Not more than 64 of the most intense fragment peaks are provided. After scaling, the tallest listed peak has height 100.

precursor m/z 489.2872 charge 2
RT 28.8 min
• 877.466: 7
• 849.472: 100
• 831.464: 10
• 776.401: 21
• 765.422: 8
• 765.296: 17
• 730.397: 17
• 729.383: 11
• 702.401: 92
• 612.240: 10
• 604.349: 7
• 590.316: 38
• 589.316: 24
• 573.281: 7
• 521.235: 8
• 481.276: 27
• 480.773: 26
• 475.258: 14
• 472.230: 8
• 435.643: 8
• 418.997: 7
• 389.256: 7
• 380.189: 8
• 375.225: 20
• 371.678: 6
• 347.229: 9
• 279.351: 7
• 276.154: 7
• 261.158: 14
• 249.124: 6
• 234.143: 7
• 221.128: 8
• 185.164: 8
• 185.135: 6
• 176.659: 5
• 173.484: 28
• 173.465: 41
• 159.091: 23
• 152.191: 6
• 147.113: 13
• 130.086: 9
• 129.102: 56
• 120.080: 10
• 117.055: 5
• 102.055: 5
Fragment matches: 147.113 = y_1 +K, 276.154 = y_2 +E, 375.225 = y_3 +V, 589.316 = y_5 +VD, 702.401 = y_6 +L, 849.472 = y_7 +F, 389.256 = b_3 +KFL, 831.464 = b_7, 129.102 = y_1-H2O, 130.086 = y_1-NH3, 480.773 = precursor-NH3^2, 261.158 = int FL, 475.258 = int FLVD, 102.055 = immonium E, 120.080 = immonium F, 481.276 = precursor-NH3^2 M+1
Call: KFLVDVEK
Est. probability: 0.99
Runners-up: none
Modifications: none; Precursor error: +0.5 ppm; Matched intensity: 56%; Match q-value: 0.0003; Species: Schizosaccharomyces japonicus; Residues the ladder does not order: V4-D5

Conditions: Derived from Schizosaccharomyces japonicus. Sample conditions: material: vegetative cells; genotype: Pab2-TurboID fusion; treatment: bait: Pab2-TurboID proximity labeling; extract: streptavidin enrichment of biotinylated proteins. Protein cleavage by trypsin. The spectra come from Orbitrap Fusion, and fragmentation was by HCD.